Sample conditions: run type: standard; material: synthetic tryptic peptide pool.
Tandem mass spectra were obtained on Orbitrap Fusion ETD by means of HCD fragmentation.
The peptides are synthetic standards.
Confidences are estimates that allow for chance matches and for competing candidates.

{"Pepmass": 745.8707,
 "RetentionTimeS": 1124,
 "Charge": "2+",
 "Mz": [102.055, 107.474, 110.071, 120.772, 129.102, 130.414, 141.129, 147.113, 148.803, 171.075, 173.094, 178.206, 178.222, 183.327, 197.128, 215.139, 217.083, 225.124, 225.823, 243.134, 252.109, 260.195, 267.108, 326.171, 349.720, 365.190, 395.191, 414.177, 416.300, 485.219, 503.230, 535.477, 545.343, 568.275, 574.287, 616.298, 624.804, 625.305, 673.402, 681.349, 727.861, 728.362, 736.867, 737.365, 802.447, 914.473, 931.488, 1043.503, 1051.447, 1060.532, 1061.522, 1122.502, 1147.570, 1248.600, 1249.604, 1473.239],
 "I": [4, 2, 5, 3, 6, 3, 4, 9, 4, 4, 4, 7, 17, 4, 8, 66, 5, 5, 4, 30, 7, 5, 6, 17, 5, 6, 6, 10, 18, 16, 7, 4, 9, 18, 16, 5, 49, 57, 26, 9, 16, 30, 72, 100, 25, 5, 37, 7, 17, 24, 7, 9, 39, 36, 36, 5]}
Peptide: ELTSEEEQERLK (almost certain, 99%)
Modifications: none
Theoretical neutral mass: 1489.7260 Da
Intensity explained: 76%
Cleavages seen: 11 of 11
Neutral mass: 1489.727 Da
Specificity: one end was not made by the enzyme
Stretches of unproven order: none
Ions assigned:
- precursor-NH3++, 737.365
- precursor-H2O++, 736.867
- a_2, 215.139
- y_10++ isotope, 625.305
- y_10++, 624.804
- y_9, 1147.570
- y_7, 931.488
- y_10 isotope, 1249.604
- y_10, 1248.600
- b_2, 243.134
- y_5, 673.402
- y_6, 802.447
- y_8, 1060.532
- y_3, 416.300
- b_3-H2O, 326.171
- y_9++, 574.287
- y_4, 545.343
- y_1, 147.113
- y_11++, 681.349
- y_8 isotope, 1061.522
- y_8-NH3, 1043.503
- y_1-H2O, 129.102
- b_2-H2O, 225.124
- y_7-NH3, 914.473
- internal SE, 217.083
- y_2, 260.195
- a_1, 102.055